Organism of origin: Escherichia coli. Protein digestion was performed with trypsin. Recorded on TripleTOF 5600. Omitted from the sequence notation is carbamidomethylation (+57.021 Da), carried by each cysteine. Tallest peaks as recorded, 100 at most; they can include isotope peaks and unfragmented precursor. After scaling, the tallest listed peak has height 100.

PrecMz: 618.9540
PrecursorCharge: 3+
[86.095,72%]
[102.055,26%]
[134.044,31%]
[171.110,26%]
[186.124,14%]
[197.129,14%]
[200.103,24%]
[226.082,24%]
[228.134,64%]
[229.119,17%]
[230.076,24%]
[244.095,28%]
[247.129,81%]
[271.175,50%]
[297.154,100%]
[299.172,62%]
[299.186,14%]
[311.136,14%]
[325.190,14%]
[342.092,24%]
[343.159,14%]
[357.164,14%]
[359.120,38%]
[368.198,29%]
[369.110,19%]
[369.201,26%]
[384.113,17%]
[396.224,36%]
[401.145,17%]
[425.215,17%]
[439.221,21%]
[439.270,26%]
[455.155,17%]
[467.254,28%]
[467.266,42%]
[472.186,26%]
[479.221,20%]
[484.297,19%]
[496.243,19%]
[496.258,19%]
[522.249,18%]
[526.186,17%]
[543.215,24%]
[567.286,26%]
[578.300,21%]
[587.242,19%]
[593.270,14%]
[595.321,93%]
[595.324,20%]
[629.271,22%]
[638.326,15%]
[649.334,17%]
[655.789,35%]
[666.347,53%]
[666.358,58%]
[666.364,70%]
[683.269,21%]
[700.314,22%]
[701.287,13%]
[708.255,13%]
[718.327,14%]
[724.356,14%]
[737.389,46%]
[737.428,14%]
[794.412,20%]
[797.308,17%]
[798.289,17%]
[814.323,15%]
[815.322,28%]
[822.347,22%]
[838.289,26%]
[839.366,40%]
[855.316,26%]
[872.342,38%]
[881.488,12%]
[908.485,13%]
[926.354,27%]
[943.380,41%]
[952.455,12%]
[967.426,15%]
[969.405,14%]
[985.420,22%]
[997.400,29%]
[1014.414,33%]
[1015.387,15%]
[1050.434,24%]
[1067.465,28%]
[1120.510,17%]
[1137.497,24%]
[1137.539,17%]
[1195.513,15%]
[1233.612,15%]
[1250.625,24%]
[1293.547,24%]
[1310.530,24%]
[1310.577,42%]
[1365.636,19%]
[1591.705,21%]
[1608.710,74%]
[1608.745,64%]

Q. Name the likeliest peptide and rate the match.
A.
- VAGAPAQAAGNNDLDNELD - 0.99

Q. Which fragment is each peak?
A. 134.044 [y1 +D] | 247.129 [y2 +L] | 718.327 [y6] | 171.110 [b2 +VA] | 228.134 [b3 +G] | 299.172 [b4 +A] | 396.224 [b5 +P] | 467.266 [b6 +A] | 595.321 [b7 +Q] | 666.358 [b8 +A] | 737.389 [b9 +A] | 794.412 [b10 +G] | 1137.539 [b13 +NND] | 1250.625 [b14 +L] | 1365.636 [b15 +D] | 1608.710 [b17 +NE] | 229.119 [y2-18] | 587.242 [y5-18] | 700.314 [y6-18] | 701.287 [y6-17] | 578.300 [b7-17] | 649.334 [b8-17] | 1120.510 [b13-17] | 1591.705 [b17-17] | 271.175 [a4] | 200.103 [internal-AGA] | 297.154 [internal-PAQ] | 343.159 [internal-NDL] | 359.120 [internal-DNE] | 401.145 [internal-GNND] | 86.095 [imm(L/I)] | 102.055 [imm(E)]

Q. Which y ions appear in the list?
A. y1, y2 and y6.